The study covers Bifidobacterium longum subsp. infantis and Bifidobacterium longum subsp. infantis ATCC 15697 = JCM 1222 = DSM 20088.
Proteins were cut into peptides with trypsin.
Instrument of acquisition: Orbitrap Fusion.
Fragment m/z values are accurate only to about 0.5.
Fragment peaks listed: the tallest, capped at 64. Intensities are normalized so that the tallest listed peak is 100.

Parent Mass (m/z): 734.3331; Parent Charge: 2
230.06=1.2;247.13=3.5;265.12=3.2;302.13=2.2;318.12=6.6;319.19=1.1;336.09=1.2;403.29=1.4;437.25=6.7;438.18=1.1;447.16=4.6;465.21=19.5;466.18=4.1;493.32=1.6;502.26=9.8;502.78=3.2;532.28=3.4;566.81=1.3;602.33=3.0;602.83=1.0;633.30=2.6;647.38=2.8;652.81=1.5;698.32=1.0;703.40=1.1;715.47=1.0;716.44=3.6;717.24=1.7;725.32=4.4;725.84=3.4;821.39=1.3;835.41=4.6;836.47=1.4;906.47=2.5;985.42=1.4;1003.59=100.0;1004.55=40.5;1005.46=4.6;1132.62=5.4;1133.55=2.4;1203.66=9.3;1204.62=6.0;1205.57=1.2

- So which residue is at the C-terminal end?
  It is arginine (R).

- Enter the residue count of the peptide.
  A total of 13 residues.

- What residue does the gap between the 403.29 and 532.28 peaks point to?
  Measured gap 128.99 versus residue mass 129.04: a match to glutamate (E).

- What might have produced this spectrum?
  YTAEPATSDELDR (prob. 99%)

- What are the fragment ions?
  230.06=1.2 [unassigned];247.13=3.5 [b2-H2O+];265.12=3.2 [b2+];302.13=2.2 [unassigned];318.12=6.6 [b3-H2O+];319.19=1.1 [unassigned];336.09=1.2 [unassigned];403.29=1.4 [y3+];437.25=6.7 [a4+];438.18=1.1 [unassigned];447.16=4.6 [b4-H2O+];465.21=19.5 [b4+];466.18=4.1 [b4+ M+1];493.32=1.6 [unassigned];502.26=9.8 [y9++];502.78=3.2 [unassigned];532.28=3.4 [y4+];566.81=1.3 [unassigned];602.33=3.0 [y11++];602.83=1.0 [unassigned];633.30=2.6 [b6+];647.38=2.8 [y5+];652.81=1.5 [unassigned];698.32=1.0 [unassigned];703.40=1.1 [unassigned];715.47=1.0 [unassigned];716.44=3.6 [unassigned];717.24=1.7 [unassigned];725.32=4.4 [prec-H2O++];725.84=3.4 [unassigned];821.39=1.3 [b8+];835.41=4.6 [y7+];836.47=1.4 [y7+ M+1];906.47=2.5 [y8+];985.42=1.4 [unassigned];1003.59=100.0 [y9+];1004.55=40.5 [y9+ M+1];1005.46=4.6 [unassigned];1132.62=5.4 [y10+];1133.55=2.4 [y10+ M+1];1203.66=9.3 [y11+];1204.62=6.0 [y11+ M+1];1205.57=1.2 [unassigned]

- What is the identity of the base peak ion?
  mz=1003.59; ion=y9+; description=the last 9 residues (PATSDELDR), charge 1+

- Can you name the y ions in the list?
  y3, y4, y5, y7, y8, y9, y10 and y11.

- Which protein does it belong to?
  Small ribosomal subunit protein bS6 (rpsF, Q8G756, Bifidobacterium longum), residues 68 to 80.